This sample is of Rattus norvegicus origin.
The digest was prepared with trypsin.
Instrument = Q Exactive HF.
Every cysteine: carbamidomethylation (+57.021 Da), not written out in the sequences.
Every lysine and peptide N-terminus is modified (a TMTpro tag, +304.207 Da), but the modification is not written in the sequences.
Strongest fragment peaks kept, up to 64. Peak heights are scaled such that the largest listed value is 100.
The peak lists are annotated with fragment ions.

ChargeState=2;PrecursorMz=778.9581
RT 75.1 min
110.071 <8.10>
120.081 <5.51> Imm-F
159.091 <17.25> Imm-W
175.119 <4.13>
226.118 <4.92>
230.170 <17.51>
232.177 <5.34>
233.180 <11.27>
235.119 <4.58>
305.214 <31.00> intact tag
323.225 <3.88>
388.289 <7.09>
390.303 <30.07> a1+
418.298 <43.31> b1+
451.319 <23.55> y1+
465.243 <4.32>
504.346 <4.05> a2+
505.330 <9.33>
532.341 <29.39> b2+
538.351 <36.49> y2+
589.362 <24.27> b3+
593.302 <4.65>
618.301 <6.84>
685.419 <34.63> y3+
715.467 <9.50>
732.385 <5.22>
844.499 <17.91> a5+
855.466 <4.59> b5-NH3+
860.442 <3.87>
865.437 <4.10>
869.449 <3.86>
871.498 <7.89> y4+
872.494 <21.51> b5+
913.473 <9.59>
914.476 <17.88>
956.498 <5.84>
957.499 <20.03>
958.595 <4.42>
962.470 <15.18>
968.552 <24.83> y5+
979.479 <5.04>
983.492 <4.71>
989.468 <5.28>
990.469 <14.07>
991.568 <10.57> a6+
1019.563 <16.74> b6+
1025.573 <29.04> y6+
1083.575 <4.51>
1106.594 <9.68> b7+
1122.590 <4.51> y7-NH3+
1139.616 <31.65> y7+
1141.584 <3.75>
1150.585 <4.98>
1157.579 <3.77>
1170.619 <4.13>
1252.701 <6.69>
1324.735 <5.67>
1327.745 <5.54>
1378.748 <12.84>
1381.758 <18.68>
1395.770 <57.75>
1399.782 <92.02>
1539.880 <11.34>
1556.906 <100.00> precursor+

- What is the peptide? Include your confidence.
  1) INGPWFSK (99%)

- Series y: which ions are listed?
  y1, y2, y3, y4, y5, y6 and y7.

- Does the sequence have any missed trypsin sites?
  No.